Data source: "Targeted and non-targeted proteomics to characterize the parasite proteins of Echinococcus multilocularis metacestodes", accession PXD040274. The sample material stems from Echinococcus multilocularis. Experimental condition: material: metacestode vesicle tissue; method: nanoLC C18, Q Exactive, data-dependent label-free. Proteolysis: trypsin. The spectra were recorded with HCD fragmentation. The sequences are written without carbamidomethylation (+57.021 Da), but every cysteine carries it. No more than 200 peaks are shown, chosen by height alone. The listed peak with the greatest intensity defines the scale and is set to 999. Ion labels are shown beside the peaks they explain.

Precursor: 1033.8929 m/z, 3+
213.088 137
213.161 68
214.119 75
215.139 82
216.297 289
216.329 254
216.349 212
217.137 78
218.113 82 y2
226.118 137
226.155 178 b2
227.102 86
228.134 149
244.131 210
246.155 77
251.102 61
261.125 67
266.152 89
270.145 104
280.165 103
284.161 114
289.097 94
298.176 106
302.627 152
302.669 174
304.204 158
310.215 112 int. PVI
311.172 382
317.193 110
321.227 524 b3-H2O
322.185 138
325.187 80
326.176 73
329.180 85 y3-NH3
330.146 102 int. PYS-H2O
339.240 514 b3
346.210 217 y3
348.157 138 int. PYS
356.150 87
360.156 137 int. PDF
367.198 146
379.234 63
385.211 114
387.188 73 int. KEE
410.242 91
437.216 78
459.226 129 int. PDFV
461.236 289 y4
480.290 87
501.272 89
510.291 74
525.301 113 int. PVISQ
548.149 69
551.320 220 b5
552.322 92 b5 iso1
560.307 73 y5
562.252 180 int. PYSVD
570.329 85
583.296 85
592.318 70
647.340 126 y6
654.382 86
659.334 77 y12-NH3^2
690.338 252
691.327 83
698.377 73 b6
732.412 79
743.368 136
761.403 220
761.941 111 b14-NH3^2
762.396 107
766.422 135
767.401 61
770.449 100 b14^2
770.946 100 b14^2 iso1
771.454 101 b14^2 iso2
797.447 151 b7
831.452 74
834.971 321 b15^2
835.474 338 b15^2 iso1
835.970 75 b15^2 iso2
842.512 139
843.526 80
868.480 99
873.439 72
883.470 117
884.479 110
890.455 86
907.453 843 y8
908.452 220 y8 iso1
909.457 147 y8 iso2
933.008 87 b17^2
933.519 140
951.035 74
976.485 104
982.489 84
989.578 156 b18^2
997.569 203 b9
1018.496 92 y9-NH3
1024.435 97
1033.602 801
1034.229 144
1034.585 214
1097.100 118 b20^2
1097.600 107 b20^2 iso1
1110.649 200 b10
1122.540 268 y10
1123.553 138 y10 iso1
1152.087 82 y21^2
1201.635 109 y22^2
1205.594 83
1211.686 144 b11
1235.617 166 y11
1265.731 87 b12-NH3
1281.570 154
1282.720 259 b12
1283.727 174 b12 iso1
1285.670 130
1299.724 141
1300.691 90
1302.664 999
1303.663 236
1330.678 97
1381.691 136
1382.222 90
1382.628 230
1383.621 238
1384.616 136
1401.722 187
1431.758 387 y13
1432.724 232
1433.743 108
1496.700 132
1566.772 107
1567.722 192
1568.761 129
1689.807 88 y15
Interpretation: KPLPDFVSILTAKEEPVISQPYSVDKAQ
Posterior probability: 0.99
Not ruled out: none found
Mods: none | Cleavages seen: 20 of 27 | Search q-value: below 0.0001 | Taxon: Echinococcus multilocularis | Measured neutral mass: 3098.657 Da